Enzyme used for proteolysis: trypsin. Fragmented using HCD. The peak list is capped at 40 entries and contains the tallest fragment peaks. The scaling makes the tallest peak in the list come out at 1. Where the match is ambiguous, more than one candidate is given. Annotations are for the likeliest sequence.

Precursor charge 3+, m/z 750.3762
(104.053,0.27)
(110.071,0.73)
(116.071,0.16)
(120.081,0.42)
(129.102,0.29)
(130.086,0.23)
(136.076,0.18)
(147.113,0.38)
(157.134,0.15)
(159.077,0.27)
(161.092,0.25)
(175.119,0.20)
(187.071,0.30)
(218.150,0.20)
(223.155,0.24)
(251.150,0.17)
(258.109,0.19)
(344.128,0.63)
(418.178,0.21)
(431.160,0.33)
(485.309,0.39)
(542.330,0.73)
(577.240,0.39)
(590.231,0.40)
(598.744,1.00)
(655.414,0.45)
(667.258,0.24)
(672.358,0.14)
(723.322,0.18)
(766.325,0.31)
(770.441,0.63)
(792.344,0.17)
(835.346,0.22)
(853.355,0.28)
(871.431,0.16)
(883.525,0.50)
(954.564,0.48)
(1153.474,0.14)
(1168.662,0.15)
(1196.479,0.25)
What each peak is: no ion series assigned
Plausible peptides: none found